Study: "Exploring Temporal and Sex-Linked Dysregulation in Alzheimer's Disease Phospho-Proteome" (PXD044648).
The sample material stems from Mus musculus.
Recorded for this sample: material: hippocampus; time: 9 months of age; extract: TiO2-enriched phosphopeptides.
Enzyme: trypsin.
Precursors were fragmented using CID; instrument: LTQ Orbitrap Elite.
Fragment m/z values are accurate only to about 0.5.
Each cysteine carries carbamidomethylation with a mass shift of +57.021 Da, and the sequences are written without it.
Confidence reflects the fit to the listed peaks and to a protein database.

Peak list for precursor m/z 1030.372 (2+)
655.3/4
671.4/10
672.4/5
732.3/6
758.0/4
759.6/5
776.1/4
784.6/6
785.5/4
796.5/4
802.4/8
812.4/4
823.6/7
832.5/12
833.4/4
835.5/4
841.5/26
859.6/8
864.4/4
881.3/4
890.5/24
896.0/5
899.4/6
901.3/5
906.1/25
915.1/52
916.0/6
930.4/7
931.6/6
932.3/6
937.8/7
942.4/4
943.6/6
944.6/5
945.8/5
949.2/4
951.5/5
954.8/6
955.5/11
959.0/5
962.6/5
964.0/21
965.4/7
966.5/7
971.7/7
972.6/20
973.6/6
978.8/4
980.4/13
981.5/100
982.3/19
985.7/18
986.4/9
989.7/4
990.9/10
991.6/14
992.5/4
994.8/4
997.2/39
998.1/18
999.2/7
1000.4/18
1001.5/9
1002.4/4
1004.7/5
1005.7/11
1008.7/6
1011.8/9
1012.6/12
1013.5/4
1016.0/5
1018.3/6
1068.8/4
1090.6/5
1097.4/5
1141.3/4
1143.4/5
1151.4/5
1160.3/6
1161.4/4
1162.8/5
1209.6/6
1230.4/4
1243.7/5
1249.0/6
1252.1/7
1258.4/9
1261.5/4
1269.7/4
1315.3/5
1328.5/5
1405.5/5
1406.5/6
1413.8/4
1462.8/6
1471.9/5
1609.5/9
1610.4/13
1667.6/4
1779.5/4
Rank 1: KEESEES(+79.97)EDDM(+15.99)GFGLFD, fair, 70%; or KEES(+79.97)EESEDDM(+15.99)GFGLFD, speculative, 25%
The doubt is over which residue is modified.
From protein: Large ribosomal subunit protein P1 (Rplp1, P47955); Residues: 98-114; Species: Mus musculus; Observed mass: 2058.729 Da
Fragment ions, taking the likeliest candidate:
precursor-H3PO4 2+ 981.5
b(16)-H3PO4 2+ 915.1
b(15)-H3PO4 2+ 841.5
b(15) 2+ 890.5
b(16) 2+ 964.0
a(8) 1000.4
b(10) 1258.4
b(13) 1609.5
y(7) 802.4
b(8)-H3PO4 930.4
b(6) 732.3
b(10)-H3PO4 1160.3
b(11) 1405.5
y(11) 1328.5
b(15) 1779.5
y(6) 655.3
b(7)-H2O 881.3